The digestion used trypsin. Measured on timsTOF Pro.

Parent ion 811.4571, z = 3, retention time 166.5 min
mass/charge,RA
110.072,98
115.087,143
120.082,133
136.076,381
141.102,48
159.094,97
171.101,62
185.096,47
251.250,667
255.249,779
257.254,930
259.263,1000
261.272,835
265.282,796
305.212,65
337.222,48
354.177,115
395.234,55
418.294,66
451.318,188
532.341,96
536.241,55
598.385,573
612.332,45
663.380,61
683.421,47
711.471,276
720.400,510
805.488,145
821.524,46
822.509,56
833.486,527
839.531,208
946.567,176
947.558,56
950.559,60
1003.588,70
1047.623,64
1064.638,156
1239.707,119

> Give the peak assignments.
120.082 is immonium F | 136.076 is immonium Y | 305.212 is whole tag | 354.177 is internal PQQ | 418.294 is b1 | 451.318 is y1 | 532.341 is b2 | 598.385 is y2 | 663.380 is b3 | 711.471 is y3 | 720.400 is b4 | 805.488 is a5 | 822.509 is y4-NH3 | 833.486 is b5 | 839.531 is y4 | 946.567 is b6 | 950.559 is y5-NH3 | 1003.588 is b7 | 1064.638 is y6

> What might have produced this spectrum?
(+304.21)-LNMGILGSYDPQQIFK(+304.21)
Confidence: 0.99

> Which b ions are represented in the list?
b1, b2, b3, b4, b5, b6 and b7.

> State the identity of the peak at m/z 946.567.
m/z 946.567 is identified as b6, representing the first 6 residues (LNMGIL), charge 1+.

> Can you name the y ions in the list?
y1, y2, y3, y4 and y6.